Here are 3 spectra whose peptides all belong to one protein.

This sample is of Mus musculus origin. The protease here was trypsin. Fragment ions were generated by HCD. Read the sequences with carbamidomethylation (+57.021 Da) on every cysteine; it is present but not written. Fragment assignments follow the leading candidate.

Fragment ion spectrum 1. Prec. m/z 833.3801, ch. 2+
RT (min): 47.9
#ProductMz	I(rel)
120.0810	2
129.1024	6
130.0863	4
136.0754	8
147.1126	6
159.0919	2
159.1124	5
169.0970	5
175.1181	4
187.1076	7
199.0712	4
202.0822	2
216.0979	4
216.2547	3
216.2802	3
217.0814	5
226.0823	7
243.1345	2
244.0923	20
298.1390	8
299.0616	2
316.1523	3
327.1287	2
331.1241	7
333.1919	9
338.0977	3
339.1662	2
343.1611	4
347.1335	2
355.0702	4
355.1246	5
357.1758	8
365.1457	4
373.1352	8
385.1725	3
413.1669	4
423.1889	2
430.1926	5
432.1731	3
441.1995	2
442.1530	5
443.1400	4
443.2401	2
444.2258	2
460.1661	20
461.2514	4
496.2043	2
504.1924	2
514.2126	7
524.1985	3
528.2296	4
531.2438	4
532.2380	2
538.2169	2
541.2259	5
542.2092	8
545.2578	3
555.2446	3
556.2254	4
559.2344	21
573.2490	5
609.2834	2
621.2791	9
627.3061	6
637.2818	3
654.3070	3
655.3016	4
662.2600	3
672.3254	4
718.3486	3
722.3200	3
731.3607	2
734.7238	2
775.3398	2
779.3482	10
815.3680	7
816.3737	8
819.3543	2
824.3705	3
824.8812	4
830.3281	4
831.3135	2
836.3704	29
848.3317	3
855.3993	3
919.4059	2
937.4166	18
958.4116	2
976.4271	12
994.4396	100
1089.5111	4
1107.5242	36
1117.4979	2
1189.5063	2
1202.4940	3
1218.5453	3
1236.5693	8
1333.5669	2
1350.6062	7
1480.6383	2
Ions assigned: 147.1126 [y(1) +K], 333.1919 [y(2) +W], 461.2514 [y(3) +Q], 621.2791 [y(4) +C], 779.3482 [y(6) +GT], 836.3704 [y(7) +G], 937.4166 [y(8) +T], 994.4396 [y(9) +G], 1107.5242 [y(10) +I], 1236.5693 [y(11) +E], 1350.6062 [y(12) +N], 187.1076 [b(2) +VS], 316.1523 [b(3) +E], 430.1926 [b(4) +N], 559.2344 [b(5) +E], 672.3254 [b(6) +I], 1333.5669 [b(13)], 129.1024 [y(1)-H2O], 130.0863 [y(1)-NH3], 443.2401 [y(3)-H2O], 444.2258 [y(3)-NH3], 919.4059 [y(8)-H2O], 976.4271 [y(9)-H2O], 1089.5111 [y(10)-H2O], 545.2578 [y(10)-H2O++], 1218.5453 [y(11)-H2O], 169.0970 [b(2)-H2O], 298.1390 [b(3)-H2O], 413.1669 [b(4)-NH3], 541.2259 [b(5)-H2O], 542.2092 [b(5)-NH3], 654.3070 [b(6)-H2O], 159.1124 [a(2)], 531.2438 [a(5)], 824.3705 [prec-H2O++], 199.0712 [int(SE-H2O)], 216.0979 [int(GTG)], 217.0814 [int(SE)], 226.0823 [int(EN-H2O)], 243.1345 [int(EI)], 244.0923 [int(EN)], 331.1241 [int(SEN)], 339.1662 [int(NEI-H2O)], 355.1246 [int(ENE-H2O)], 357.1758 [int(NEI)], 373.1352 [int(ENE)], 460.1661 [int(SENE)], 159.0919 [immonium W]
Putative peptide: VSENEIGTGGTCQWK (99%)

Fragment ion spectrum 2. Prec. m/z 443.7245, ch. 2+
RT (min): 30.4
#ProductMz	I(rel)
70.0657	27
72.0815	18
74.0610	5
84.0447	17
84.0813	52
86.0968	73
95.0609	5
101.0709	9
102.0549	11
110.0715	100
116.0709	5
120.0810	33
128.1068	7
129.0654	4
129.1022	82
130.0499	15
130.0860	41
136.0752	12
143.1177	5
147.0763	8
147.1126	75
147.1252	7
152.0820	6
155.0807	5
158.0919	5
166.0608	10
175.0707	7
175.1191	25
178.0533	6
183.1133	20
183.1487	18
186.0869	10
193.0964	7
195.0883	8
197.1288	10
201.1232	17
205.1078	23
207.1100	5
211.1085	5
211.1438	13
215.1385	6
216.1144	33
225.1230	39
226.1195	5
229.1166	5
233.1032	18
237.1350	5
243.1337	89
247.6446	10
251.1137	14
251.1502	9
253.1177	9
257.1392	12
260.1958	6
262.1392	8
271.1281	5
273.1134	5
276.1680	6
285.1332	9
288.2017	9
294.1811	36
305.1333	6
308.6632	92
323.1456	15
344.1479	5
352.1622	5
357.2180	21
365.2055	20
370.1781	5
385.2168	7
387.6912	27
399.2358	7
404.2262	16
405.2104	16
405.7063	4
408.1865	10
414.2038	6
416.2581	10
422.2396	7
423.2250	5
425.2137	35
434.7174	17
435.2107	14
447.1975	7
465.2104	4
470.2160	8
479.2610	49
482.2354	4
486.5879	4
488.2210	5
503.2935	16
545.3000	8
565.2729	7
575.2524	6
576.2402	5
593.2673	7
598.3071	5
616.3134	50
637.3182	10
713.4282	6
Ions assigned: 147.1126 [y(1) +K], 294.1811 [y(2) +F], 422.2396 [y(3) +Q], 479.2610 [y(4) +G], 616.3134 [y(5) +H], 308.6632 [y(5)++], 365.2055 [y(6)++ +I], 271.1281 [b(2) +[Acetyl]-DI], 408.1865 [b(3) +H], 465.2104 [b(4) +G], 593.2673 [b(5) +Q], 129.1022 [y(1)-H2O], 130.0860 [y(1)-NH3], 276.1680 [y(2)-H2O], 404.2262 [y(3)-H2O], 405.2104 [y(3)-NH3], 253.1177 [b(2)-H2O], 447.1975 [b(4)-H2O], 575.2524 [b(5)-H2O], 576.2402 [b(5)-NH3], 130.0499 [a(1)], 243.1337 [a(2)], 565.2729 [a(5)], 434.7174 [prec-H2O++], 435.2107 [prec-NH3++], 158.0919 [int(GQ-CO)], 186.0869 [int(GQ)], 195.0883 [int(HG)], 251.1502 [int(IH)], 323.1456 [int(HGQ)], 470.2160 [int(HGQF)], 84.0447 [immonium Q-NH3], 84.0813 [immonium K-NH3], 86.0968 [immonium L/I], 101.0709 [immonium Q], 110.0715 [immonium H], 120.0810 [immonium F]
Putative peptide: [Acetyl]-DIHGQFK (90%)

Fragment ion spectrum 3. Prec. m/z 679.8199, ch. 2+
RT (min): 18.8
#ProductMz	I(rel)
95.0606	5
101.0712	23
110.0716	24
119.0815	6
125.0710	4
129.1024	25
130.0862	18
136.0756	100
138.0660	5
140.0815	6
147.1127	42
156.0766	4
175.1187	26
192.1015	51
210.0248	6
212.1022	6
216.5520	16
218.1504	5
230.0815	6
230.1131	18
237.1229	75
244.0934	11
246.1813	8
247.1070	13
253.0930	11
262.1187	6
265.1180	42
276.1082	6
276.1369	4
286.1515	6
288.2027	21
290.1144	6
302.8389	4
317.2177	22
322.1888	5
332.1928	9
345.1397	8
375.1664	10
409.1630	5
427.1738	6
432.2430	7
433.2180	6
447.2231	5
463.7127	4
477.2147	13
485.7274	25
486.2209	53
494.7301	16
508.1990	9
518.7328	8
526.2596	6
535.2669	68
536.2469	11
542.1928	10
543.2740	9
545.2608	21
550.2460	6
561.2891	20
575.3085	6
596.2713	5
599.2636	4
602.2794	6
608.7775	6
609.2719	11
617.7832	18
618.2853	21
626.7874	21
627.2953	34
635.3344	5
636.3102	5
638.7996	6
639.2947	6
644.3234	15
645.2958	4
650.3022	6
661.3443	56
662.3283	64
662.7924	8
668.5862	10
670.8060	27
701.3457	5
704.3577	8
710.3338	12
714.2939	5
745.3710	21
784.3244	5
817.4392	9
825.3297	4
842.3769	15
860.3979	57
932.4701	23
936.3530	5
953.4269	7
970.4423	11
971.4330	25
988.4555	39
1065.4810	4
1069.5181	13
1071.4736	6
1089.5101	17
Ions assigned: 147.1127 [y(1) +K], 218.1504 [y(2) +A], 332.1928 [y(3) +N], 447.2231 [y(4) +D], 575.3085 [y(5) +K], 704.3577 [y(6) +E], 817.4392 [y(7) +I], 932.4701 [y(8) +D], 1069.5181 [y(9) +H], 535.2669 [y(9)++], 636.3102 [y(10)++ +W[Oxidation]], 290.1144 [b(2) +SW[Oxidation]], 427.1738 [b(3) +H], 542.1928 [b(4) +D], 784.3244 [b(6) +IE], 129.1024 [y(1)-H2O], 130.0862 [y(1)-NH3], 526.2596 [y(9)-H2O++], 627.2953 [y(10)-H2O++], 409.1630 [b(3)-H2O], 262.1187 [a(2)], 670.8060 [prec-H2O++], 110.0716 [immonium H]
Putative peptide: SW[Oxidation]HDIEKDNAK (90%)

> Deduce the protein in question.
Protein transport protein Sec23A (Sec23a, Q01405).

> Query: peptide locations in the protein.
SWHDIEKDNAK (312-322), DIHGQFK (393-399), VSENEIGTGGTCQWK (433-447).

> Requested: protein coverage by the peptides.
In residues: 33 of 765, or 4%.